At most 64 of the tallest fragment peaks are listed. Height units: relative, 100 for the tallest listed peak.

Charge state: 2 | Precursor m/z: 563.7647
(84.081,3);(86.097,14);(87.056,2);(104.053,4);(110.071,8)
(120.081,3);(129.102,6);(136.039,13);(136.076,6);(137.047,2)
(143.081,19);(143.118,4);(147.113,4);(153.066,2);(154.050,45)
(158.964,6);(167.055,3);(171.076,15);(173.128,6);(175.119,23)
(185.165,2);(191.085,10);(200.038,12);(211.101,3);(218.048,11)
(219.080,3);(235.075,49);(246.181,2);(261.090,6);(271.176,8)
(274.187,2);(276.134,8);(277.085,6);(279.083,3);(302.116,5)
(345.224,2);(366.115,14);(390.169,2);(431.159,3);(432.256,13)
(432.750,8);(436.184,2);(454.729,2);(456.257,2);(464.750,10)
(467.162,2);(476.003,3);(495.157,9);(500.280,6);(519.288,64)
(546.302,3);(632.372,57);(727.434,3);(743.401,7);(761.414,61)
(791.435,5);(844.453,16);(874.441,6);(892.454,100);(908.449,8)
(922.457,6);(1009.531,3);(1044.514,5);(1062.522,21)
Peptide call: SM(ox)MEISSAVR (99%)
Mods: oxidation on M2
Chemical formula: C44H79N13O17S2
Theoretical neutral mass: 1125.5158 Da
Error: -0.9 ppm
Share of listed intensity explained: 61%
Bonds covered: 8 of 9
Source protein: K(+)-insensitive pyrophosphate-energized proton pump (hppA, A0A2K5AQX4)
Residues: 35-44
Neutral mass: 1125.515 Da
Residues the ladder does not order: S1-M2
Labelled peaks: [(892.454, "y8"), (519.288, "y5"), (761.414, "y7"), (632.372, "y6"), (235.075, "b2"), (175.119, "y1"), (171.076, "b2-CH4SO"), (86.097, "immonium L/I"), (366.115, "b3"), (432.256, "y4"), (495.157, "b4"), (743.401, "y7-H2O"), (261.090, "int. ME"), (874.441, "y8-H2O"), (302.116, "b3-CH4SO"), (104.053, "immonium M"), (431.159, "b4-CH4SO"), (279.083, "int. M(ox)M"), (467.162, "a4"), (345.224, "y3"), (274.187, "y2")]

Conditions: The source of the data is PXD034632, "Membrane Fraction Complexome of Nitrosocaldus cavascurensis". Derived from Candidatus Nitrosocaldus cavascurensis. Sample conditions: material: cell membrane fraction; medium: freshwater medium with 1 mM ammonium chloride and 1 mM pyruvate; setting: bioreactor batch culture at 68 °C, pH 7.0; extract: n-dodecyl-beta-D-maltoside solubilized membrane proteins, blue-native PAGE gel bands. Cleaved with trypsin. Data were collected on Q Exactive HF. Peaks come from MaxQuant's processed lists, in which most multiply charged fragments are given as 1+.